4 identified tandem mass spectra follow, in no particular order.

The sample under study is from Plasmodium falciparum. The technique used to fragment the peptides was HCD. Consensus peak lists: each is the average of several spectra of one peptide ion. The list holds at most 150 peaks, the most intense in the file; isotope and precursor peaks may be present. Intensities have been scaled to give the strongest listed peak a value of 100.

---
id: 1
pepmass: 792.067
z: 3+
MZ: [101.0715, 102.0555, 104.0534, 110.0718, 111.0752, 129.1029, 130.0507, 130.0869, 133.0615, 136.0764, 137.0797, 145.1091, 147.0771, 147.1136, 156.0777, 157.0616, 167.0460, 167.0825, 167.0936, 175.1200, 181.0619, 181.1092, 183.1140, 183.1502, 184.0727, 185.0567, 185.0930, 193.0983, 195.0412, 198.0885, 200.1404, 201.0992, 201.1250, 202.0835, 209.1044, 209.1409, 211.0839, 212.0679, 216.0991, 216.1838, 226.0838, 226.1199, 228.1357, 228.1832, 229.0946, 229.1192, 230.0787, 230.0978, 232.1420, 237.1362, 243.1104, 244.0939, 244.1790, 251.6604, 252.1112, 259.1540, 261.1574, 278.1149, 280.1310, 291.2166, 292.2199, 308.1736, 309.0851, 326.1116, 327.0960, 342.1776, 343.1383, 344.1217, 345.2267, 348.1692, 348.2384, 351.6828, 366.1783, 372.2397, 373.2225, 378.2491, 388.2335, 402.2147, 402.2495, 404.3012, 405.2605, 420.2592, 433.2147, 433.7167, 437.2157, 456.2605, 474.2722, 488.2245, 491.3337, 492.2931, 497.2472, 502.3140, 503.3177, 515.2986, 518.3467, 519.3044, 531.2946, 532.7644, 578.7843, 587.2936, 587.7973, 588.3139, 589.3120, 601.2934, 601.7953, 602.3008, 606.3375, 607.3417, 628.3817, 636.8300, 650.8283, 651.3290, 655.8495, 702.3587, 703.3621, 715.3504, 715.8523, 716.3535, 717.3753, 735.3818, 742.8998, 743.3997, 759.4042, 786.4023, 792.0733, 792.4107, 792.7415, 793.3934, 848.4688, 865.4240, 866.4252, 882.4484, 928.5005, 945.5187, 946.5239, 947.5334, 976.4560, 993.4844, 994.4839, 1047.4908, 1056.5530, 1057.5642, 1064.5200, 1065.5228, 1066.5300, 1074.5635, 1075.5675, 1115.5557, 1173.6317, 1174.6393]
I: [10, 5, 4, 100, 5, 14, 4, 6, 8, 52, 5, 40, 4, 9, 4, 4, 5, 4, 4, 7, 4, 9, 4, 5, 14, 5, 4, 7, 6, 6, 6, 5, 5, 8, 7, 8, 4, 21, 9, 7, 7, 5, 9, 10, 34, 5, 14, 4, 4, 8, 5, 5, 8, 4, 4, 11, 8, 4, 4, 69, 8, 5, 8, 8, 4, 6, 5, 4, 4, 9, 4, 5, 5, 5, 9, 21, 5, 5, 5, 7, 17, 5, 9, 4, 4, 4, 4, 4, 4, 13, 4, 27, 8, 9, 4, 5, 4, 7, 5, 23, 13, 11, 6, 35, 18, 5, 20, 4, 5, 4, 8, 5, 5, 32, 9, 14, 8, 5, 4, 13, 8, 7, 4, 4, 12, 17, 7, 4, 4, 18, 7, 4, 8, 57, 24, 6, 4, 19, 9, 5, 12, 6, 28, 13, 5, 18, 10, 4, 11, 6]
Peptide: [iTRAQ4plex]-VETNNYQAHVEPLENNSK[iTRAQ4plex]
How sure: 99%
Labelled peaks: 101.0715 imm Q, 102.0555 imm E, 110.0718 imm H, 111.0752 imm H iso1, 136.0764 imm Y, 137.0797 imm Y iso1, 145.1091 intact tag, 181.1092 int(AH-CO), 184.0727 int(NS-H2O), 198.0885 int(TN-H2O), 201.0992 int(NN-CO), 201.1250 int(VE-CO), 202.0835 int(NS), 209.1044 int(AH), 209.1409 int(HV-CO), 216.0991 int(TN), 216.1838 a1, 226.0838 int(EN-H2O), 229.0946 int(NN), 229.1192 int(VE), 230.0978 int(NN) iso1, 237.1362 int(HV), 244.0939 int(EN), 244.1790 b1, 278.1149 int(NY), 291.2166 y1, 292.2199 y1 iso1, 308.1736 int(AHV), 345.2267 a2, 348.1692 int(HVE-H2O), 366.1783 int(HVE), 373.2225 b2, 378.2491 y2, 437.2157 int(AHVE), 456.2605 b3-H2O, 474.2722 b3, 492.2931 y3, 588.3139 b4, 589.3120 b4 iso1, 601.2934 b9²⁺, 601.7953 b9²⁺ iso1, 602.3008 b9²⁺ iso2, 606.3375 y4, 607.3417 y4 iso1, 650.8283 b10²⁺, 651.3290 b10²⁺ iso1, 655.8495 y10²⁺, 702.3587 b5, 703.3621 b5 iso1, 715.3504 b11²⁺, 715.8523 b11²⁺ iso1, 716.3535 b11²⁺ iso2, 717.3753 y5-H2O, 735.3818 y5, 786.4023 prec-NH3³⁺, 792.0733 prec³⁺, 792.4107 prec³⁺ iso1, 792.7415 prec³⁺ iso2, 848.4688 y6, 865.4240 b6, 866.4252 b6 iso1, 928.5005 y7-NH3, 945.5187 y7, 946.5239 y7 iso1, 947.5334 y7 iso2, 976.4560 b7-NH3, 993.4844 b7, 994.4839 b7 iso1, 1047.4908 b8-NH3, 1056.5530 y8-H2O, 1057.5642 y8-H2O iso1, 1064.5200 b8, 1065.5228 b8 iso1, 1066.5300 b8 iso2, 1074.5635 y8, 1075.5675 y8 iso1, 1173.6317 y9, 1174.6393 y9 iso1

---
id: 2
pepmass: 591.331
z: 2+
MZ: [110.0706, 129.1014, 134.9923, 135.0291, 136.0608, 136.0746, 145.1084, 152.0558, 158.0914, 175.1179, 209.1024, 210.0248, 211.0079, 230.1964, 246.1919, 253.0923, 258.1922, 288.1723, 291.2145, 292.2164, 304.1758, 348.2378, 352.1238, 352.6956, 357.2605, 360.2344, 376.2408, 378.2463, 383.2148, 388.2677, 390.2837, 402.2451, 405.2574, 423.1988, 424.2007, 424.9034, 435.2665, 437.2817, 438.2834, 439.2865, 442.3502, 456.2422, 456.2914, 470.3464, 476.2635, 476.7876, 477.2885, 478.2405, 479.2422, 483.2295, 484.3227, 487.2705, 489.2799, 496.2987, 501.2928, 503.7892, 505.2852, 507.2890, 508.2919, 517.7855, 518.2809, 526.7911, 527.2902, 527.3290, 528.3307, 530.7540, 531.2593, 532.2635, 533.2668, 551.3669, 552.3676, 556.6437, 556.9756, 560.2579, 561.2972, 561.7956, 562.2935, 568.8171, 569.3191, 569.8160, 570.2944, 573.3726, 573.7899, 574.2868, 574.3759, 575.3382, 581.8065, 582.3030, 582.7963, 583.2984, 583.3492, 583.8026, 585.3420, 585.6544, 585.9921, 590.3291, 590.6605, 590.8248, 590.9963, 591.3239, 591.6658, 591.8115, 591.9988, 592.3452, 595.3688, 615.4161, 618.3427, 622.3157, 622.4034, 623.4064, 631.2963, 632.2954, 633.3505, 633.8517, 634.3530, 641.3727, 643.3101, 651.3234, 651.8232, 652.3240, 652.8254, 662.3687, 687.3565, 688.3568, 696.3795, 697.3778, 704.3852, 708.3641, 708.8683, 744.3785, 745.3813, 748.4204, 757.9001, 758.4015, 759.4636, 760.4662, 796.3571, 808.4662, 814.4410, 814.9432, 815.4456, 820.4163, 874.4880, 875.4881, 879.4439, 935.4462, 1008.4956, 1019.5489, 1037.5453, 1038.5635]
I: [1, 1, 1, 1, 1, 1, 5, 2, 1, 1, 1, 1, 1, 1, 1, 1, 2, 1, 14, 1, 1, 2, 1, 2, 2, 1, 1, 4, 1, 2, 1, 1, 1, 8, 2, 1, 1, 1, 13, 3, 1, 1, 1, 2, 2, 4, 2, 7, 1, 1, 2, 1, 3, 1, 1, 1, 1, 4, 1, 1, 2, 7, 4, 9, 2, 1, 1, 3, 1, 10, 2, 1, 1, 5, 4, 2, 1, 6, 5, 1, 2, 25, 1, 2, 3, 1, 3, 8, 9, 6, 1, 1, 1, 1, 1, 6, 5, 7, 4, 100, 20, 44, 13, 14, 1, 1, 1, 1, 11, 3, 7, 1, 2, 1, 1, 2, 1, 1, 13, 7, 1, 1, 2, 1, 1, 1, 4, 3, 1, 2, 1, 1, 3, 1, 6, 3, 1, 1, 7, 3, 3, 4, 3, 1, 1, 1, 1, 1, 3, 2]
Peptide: [iTRAQ4plex]-YDHAIFK[iTRAQ4plex]
How sure: 99%
Labelled peaks: 110.0706 imm H, 136.0746 imm Y, 145.1084 intact tag, 291.2145 y1, 292.2164 y1 iso1, 423.1988 b2, 424.2007 b2 iso1, 438.2834 y2, 439.2865 y2 iso1, 532.2635 a3, 533.2668 a3 iso1, 551.3669 y3, 552.3676 y3 iso1, 560.2579 b3, 591.3239 prec²⁺, 622.4034 y4, 623.4064 y4 iso1, 631.2963 b4, 632.2954 b4 iso1, 744.3785 b5, 745.3813 b5 iso1, 759.4636 y5, 760.4662 y5 iso1, 874.4880 y6, 875.4881 y6 iso1

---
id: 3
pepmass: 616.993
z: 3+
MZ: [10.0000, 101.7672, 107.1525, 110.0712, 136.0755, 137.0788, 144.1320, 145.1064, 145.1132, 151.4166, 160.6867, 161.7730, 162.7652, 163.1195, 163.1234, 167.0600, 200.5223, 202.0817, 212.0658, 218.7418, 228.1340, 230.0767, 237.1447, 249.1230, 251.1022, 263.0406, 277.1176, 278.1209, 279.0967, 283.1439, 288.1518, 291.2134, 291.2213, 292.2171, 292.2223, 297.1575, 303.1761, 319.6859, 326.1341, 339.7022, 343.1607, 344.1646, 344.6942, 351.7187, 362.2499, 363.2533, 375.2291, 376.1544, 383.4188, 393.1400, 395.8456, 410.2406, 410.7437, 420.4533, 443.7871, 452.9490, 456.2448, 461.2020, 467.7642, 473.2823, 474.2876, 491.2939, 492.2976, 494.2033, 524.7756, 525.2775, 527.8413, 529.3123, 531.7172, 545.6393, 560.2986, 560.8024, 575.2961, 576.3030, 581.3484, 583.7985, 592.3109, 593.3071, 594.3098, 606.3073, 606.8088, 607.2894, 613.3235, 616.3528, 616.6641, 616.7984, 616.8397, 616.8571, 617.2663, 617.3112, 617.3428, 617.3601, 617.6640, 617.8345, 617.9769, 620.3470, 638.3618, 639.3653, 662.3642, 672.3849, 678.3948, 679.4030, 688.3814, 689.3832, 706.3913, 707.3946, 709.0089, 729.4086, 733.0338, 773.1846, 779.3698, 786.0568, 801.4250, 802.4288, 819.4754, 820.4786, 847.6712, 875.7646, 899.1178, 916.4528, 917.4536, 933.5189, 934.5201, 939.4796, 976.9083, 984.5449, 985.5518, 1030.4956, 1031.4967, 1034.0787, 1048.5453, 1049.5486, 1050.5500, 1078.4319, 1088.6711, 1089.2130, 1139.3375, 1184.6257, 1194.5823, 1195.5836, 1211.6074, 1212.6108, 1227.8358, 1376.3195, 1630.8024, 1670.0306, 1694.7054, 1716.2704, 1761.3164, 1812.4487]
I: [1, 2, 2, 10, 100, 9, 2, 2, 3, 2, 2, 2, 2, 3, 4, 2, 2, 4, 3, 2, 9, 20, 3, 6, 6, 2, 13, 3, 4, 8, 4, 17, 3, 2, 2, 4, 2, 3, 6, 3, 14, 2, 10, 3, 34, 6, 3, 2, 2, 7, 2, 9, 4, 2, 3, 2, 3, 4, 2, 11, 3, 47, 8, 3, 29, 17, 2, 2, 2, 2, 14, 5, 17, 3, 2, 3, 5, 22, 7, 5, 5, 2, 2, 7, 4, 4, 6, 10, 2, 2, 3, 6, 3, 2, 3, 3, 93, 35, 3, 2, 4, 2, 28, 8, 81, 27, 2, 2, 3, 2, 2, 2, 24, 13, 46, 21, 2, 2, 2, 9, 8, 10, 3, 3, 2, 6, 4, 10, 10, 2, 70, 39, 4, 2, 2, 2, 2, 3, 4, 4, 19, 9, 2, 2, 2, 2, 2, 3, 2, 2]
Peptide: [iTRAQ4plex]-TM[Oxidation]VTIINDYFEAK[iTRAQ4plex]
How sure: 99%
Labelled peaks: 136.0755 imm Y, 137.0788 imm Y iso1, 145.1064 intact tag, 202.0817 int(ND-CO), 228.1340 int(IN), 230.0767 int(ND), 237.1447 y3-H2O²⁺, 249.1230 int(FE-CO), 251.1022 int(DY-CO), 277.1176 int(FE), 278.1209 int(FE) iso1, 279.0967 int(DY), 291.2134 y1, 292.2171 y1 iso1, 292.2223 y1 iso1, 319.6859 y4²⁺, 343.1607 int(IND), 344.1646 int(IND) iso1, 362.2499 y2, 363.2533 y2 iso1, 393.1400 int(NDY), 456.2448 int(IIND), 473.2823 y3-H2O, 474.2876 y3-H2O iso1, 491.2939 y3, 492.2976 y3 iso1, 529.3123 b4-CH4SO, 575.2961 b4-H2O, 576.3030 b4-H2O iso1, 593.3071 b4, 594.3098 b4 iso1, 620.3470 y4-H2O, 638.3618 y4, 639.3653 y4 iso1, 678.3948 a5, 679.4030 a5 iso1, 688.3814 b5-H2O, 689.3832 b5-H2O iso1, 706.3913 b5, 707.3946 b5 iso1, 801.4250 y5, 802.4288 y5 iso1, 819.4754 b6, 820.4786 b6 iso1, 916.4528 y6, 917.4536 y6 iso1, 933.5189 b7, 934.5201 b7 iso1, 984.5449 b8-CH4SO, 985.5518 b8-CH4SO iso1, 1030.4956 y7, 1031.4967 y7 iso1, 1048.5453 b8, 1049.5486 b8 iso1, 1050.5500 b8 iso2, 1194.5823 b9-NH3, 1195.5836 b9-NH3 iso1, 1211.6074 b9, 1212.6108 b9 iso1

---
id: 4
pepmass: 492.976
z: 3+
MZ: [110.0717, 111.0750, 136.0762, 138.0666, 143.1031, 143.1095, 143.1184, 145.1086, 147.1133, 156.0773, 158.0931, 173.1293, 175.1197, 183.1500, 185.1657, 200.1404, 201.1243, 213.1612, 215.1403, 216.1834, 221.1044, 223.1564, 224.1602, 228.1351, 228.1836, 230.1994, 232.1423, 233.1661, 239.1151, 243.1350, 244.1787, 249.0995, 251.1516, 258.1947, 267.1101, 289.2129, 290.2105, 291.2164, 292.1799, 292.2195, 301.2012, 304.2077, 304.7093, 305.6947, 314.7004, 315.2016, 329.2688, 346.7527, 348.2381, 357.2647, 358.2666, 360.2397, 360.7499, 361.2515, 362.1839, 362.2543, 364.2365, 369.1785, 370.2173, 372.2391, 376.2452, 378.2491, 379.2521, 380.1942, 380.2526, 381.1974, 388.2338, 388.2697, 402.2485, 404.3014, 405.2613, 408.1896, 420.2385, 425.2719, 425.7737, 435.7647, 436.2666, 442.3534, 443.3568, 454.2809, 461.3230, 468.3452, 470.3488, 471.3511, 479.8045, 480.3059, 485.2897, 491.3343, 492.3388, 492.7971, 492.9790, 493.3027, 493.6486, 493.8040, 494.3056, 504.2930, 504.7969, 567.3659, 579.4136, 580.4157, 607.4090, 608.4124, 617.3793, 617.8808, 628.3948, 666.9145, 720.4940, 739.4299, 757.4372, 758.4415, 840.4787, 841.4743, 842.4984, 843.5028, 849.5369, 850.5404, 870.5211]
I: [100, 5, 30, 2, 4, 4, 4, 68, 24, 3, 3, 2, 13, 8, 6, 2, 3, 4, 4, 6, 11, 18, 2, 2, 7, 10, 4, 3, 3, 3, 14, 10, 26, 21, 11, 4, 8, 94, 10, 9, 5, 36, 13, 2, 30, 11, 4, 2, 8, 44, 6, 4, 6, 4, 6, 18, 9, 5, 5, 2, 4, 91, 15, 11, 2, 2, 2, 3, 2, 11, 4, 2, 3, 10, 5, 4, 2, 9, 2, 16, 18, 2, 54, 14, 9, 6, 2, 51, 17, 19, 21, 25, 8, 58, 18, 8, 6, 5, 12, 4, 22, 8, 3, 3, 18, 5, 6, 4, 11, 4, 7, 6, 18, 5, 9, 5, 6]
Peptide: [iTRAQ4plex]-VILHLEHLSK[iTRAQ4plex]
How sure: 99%
Labelled peaks: 110.0717 imm H, 111.0750 imm H iso1, 145.1086 intact tag, 173.1293 int(LS-CO), 201.1243 int(LS), 215.1403 int(LE-CO), 216.1834 a1, 223.1564 int(LH-CO), 224.1602 int(LH-CO) iso1, 239.1151 int(EH-CO), 243.1350 int(LE), 244.1787 b1, 249.0995 int(EH-H2O), 251.1516 int(LH), 267.1101 int(EH), 291.2164 y1, 292.2195 y1 iso1, 304.2077 b4²⁺, 304.7093 b4²⁺ iso1, 305.6947 y4-H2O²⁺, 314.7004 y4²⁺, 315.2016 y4²⁺ iso1, 329.2688 a2, 357.2647 b2, 358.2666 b2 iso1, 360.2397 y2-H2O, 360.7499 b5²⁺, 361.2515 b5²⁺ iso1, 362.1839 int(HLE-H2O), 364.2365 int(ILH), 370.2173 y5-H2O²⁺, 378.2491 y2, 379.2521 y2 iso1, 380.1942 int(HLE), 380.2526 y2 iso2, 381.1974 int(HLE) iso1, 425.2719 b6²⁺, 425.7737 b6²⁺ iso1, 435.7647 y6²⁺, 436.2666 y6²⁺ iso1, 442.3534 a3, 443.3568 a3 iso1, 470.3488 b3, 471.3511 b3 iso1, 491.3343 y3, 492.3388 y3 iso1, 492.9790 prec³⁺, 504.2930 y7²⁺, 504.7969 y7²⁺ iso1, 579.4136 a4, 580.4157 a4 iso1, 607.4090 b4, 608.4124 b4 iso1, 617.3793 y9²⁺, 617.8808 y9²⁺ iso1, 628.3948 y4, 720.4940 b5, 739.4299 y5-H2O, 757.4372 y5, 758.4415 y5 iso1, 849.5369 b6, 850.5404 b6 iso1, 870.5211 y6